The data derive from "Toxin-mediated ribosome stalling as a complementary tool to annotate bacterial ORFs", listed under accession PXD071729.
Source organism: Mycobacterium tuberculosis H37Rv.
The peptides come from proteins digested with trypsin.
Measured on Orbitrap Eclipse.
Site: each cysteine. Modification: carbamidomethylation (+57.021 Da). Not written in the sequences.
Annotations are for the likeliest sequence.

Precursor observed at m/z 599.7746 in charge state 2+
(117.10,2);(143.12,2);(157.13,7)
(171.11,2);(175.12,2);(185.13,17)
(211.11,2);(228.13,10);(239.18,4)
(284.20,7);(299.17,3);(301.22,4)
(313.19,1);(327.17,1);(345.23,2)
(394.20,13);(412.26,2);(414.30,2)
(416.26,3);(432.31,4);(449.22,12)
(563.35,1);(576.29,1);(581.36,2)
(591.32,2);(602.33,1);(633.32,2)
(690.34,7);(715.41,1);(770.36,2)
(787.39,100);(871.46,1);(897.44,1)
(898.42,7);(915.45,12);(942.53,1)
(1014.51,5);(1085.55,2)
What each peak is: 175.12 is y1+ | 345.23 is y3+
Leading candidate: SDFEM[+15.9949]VEVAR
Match probability: 0.60
Neutral mass: 1197.535 Da
Probably mixed in: IAVQPGGCAGLR (2+, m/z 599.82): 185.13 is b2+ | 284.20 is b3+ | 412.26 is b4+ | 416.26 is y4+ | 576.29 is y5+ | 633.32 is y6+ | 690.34 is y7+ | 787.39 is y8+ | 915.45 is y9+ | 1014.51 is y10+ | 1085.55 is y11+